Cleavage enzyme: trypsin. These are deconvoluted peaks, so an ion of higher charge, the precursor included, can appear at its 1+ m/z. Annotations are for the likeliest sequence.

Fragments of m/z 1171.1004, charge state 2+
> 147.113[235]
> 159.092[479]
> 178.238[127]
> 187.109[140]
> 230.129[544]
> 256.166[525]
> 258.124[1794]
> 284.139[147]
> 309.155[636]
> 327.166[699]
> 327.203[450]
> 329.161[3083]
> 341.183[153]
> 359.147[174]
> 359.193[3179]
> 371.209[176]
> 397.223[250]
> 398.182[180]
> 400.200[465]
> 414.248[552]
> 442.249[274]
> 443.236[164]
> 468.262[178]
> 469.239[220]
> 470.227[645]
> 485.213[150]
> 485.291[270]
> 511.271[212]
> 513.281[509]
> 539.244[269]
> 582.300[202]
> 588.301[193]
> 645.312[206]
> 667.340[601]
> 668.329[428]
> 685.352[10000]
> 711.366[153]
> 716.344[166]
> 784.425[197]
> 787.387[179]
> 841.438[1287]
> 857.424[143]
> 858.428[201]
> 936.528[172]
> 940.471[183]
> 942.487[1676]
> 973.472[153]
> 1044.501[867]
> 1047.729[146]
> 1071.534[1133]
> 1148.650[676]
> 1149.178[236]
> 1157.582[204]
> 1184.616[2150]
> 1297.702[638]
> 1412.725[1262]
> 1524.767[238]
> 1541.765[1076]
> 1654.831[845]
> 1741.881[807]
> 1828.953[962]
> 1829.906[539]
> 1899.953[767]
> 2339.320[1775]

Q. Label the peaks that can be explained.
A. 147.113 -> y1, 359.193 -> y3, 588.301 -> y5, 685.352 -> y6, 784.425 -> y7, 841.438 -> y8, 942.487 -> y9, 1071.534 -> y10, 1184.616 -> y11, 1297.702 -> y12, 1412.725 -> y13, 1541.765 -> y14, 1741.881 -> y16, 1899.953 -> y18, 258.124 -> b2, 329.161 -> b3, 442.249 -> b4, 513.281 -> b5, 1044.501 -> b10, 1157.582 -> b11, 341.183 -> y3-H2O, 469.239 -> y4-H2O, 470.227 -> y4-NH3, 667.340 -> y6-H2O, 668.329 -> y6-NH3, 582.300 -> b6-H2O, 230.129 -> a2, 414.248 -> a4, 485.291 -> a5, 256.166 -> int. AAL, 309.155 -> int. PTQ-H2O, 327.166 -> int. PTQ, 327.203 -> int. AALA, 539.244 -> int. PTQPD, 159.092 -> W immonium

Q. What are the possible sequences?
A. WAALASSLEDILETGVPTQPDK - confident